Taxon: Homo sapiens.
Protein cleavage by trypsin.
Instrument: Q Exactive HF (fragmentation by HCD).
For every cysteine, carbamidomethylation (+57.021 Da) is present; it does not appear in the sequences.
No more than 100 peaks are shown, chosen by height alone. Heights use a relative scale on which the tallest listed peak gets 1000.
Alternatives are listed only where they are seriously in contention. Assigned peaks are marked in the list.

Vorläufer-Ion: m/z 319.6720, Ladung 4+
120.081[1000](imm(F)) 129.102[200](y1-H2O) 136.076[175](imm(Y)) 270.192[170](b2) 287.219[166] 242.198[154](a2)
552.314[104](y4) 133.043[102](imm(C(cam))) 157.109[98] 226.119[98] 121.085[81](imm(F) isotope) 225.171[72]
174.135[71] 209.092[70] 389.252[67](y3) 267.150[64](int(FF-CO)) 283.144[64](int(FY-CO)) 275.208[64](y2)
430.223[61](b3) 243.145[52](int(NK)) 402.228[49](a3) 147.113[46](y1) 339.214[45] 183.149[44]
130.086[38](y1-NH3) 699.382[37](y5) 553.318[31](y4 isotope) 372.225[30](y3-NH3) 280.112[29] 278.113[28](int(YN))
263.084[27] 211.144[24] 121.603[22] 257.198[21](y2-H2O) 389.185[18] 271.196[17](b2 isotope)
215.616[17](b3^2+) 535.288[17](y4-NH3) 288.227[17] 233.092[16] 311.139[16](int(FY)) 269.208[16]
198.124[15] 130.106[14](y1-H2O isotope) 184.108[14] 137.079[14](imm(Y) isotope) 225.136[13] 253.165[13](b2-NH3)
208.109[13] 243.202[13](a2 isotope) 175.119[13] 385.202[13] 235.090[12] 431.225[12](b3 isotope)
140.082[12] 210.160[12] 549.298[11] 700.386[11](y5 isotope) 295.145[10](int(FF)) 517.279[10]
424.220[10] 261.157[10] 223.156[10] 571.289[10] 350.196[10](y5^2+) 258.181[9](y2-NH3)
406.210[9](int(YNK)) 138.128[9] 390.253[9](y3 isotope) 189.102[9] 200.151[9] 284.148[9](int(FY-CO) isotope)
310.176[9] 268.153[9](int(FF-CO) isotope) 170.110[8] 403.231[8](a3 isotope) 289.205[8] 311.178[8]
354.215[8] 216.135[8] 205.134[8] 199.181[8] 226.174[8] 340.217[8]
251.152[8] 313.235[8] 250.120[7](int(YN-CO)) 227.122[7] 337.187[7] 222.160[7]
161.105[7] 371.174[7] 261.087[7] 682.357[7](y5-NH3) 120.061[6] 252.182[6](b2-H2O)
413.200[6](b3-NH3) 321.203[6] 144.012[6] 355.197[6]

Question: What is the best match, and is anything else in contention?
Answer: RLCFFYNKK 0.99

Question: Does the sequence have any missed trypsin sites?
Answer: It contains 2, located after R1 and K8.

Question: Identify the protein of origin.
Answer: Afamin (AFM, P43652), residues 122 to 130.